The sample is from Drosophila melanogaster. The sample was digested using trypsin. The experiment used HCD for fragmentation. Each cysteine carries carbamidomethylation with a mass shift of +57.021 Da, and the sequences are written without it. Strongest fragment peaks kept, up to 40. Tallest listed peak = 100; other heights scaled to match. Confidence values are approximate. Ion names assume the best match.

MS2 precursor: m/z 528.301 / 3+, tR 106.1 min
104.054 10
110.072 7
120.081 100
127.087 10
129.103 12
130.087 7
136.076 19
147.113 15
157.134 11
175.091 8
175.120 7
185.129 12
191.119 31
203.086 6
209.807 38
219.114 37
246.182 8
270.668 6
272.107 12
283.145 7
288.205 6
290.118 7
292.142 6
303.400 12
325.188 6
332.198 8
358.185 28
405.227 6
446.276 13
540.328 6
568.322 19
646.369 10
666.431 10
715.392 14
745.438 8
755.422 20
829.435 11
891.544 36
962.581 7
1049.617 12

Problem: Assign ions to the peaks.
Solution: 104.054 imm M, 110.072 imm H, 120.081 imm F, 129.103 y1-H2O, 130.087 y1-NH3, 147.113 y1, 157.134 internal AL-CO, 175.091 internal AM-CO, 185.129 internal AL, 191.119 a2, 203.086 internal AM, 219.114 b2, 246.182 y2, 272.107 internal AMS-H2O, 290.118 internal AMS, 332.198 b3, 446.276 y8^2, 646.369 internal PQAHLV, 666.431 y6, 891.544 y8, 962.581 y9, 1049.617 y10

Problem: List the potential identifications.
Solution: FALAMSAPQAHLVVK 0.99
Looks chimeric with: SRNPLFNPGHIFGK (3+, m/z 528.62): 358.185 b3, 568.322 b5, 715.392 b6, 755.422 y7, 829.435 b7